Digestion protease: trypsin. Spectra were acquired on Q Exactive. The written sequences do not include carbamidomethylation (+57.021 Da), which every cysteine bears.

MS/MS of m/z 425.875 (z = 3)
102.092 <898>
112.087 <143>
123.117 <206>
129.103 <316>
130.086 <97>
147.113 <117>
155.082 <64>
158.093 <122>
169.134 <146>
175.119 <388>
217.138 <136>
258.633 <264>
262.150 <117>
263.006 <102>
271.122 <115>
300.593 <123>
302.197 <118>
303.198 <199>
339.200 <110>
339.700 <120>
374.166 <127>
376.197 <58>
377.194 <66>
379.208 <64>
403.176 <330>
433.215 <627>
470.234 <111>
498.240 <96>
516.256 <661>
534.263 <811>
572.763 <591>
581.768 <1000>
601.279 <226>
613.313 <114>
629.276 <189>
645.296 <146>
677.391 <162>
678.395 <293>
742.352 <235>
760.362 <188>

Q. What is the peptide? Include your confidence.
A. IMRDPETGNSR
Confidence: 0.99
Competing matches: none

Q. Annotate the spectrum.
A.
y10++	581.768
y5	534.263
b4	516.256
y4	433.215
y10-H2O++	572.763
y1	175.119
int(MRD)	403.176
b4++	258.633
b6	742.352
y7	760.362
y6-H2O	645.296
imm. R-NH3	112.087
a2	217.138
y1-NH3	158.093
y2	262.150
b5	613.313
y3	376.197

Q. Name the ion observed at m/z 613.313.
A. m/z 613.313 corresponds to b5, i.e. the first 5 residues (IMRDP), charge 1+.

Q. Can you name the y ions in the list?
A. y1, y2, y3, y4, y5, y7 and y10.